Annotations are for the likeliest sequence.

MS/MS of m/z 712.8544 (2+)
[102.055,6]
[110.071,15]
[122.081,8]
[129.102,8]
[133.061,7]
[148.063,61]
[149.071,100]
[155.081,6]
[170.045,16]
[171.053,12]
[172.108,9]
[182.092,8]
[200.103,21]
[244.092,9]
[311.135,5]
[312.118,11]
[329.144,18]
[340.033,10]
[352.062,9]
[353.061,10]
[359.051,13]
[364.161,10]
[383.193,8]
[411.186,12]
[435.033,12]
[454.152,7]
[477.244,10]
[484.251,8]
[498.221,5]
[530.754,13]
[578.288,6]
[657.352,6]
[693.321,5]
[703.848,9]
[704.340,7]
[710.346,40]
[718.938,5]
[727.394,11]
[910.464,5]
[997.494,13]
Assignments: 133.061 = y1, 484.251 = y4, 710.346 = y6, 910.464 = y8, 997.494 = y9, 200.103 = b2, 329.144 = b3, 693.321 = y6-NH3, 182.092 = b2-H2O, 311.135 = b3-H2O, 312.118 = b3-NH3, 411.186 = b4-NH3, 498.221 = b5-NH3, 530.754 = b10-H2O^2+, 172.108 = a2, 703.848 = p-H2O^2+, 704.340 = p-NH3^2+, 364.161 = PEH internal, 477.244 = IPEH internal, 578.288 = PEHLT internal, 102.055 = E immonium, 110.071 = H immonium
Candidate sequences:
1. QAEVSSIPEHLTN, probability 99%
Explained intensity: 44%
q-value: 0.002
Protein match: Autotaxin (Enpp2, Q9R1E6)
Residues: 638-650
Organism: Mus musculus
Precursor neutral mass: 1423.694 Da

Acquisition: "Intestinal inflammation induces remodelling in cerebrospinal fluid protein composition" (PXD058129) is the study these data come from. Sample organism: Mus musculus. Mice with colitis induced by dextran sodium sulfate were compared with control mice to test how peripheral intestinal inflammation changes cerebrospinal fluid protein composition. Label-free proteomics was run on single-animal CSF samples. Experimental condition: material: cerebrospinal fluid; extract: ENRICH-iST bead enrichment. Enzyme: trypsin. The experiment used Q Exactive as its mass spectrometer.